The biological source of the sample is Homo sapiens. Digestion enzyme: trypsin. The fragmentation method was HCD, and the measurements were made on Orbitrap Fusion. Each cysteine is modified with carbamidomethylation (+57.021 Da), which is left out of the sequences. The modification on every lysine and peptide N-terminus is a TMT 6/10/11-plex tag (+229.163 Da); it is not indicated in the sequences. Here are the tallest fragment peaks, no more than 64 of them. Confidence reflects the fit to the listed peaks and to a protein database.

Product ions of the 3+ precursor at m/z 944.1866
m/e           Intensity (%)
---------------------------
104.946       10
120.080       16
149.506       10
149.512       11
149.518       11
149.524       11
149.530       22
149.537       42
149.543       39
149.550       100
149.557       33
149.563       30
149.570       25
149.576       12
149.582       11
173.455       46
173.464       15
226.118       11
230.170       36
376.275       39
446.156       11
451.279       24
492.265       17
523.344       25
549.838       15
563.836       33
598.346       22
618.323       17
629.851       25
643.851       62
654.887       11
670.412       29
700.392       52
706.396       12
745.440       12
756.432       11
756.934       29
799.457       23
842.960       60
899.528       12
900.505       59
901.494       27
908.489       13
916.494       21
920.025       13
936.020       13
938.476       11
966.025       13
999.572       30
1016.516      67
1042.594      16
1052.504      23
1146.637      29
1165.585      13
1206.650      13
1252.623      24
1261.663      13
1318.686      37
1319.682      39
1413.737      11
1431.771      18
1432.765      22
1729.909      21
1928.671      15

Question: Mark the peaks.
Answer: y1 +K at 376.28 | y2 +F at 523.34 | y3 +F at 670.41 | y4 +E at 799.46 | y5 +T at 900.51 | y6 +V at 999.57 | y7 +F at 1146.64 | y8 +D at 1261.66 | y9 +G at 1318.69 | y10 +L at 1431.77 | b4^2+ at 451.28 | b6^2+ +PQ at 563.84 | b7^2+ +C at 643.85 | b8^2+ +L at 700.39 | b9^2+ +L at 756.93 | b11^2+ +GD at 842.96 | b12^2+ +F at 916.49 | b13^2+ +V at 966.03 | Imm-F at 120.08 | cleaved tag at 230.17 | y9 iso1 at 1319.68 | y10 iso1 at 1432.77

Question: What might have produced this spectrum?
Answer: KAENPQCLLGDFVTEFFK
Confidence in the match: firm

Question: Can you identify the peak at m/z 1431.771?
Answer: m/z 1431.771 is due to y10, that is, the last 10 residues (LGDFVTEFFK), charge 1+.

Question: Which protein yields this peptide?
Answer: Rab3 GTPase-activating protein catalytic subunit (RAB3GAP1, Q15042), residues 316 to 333.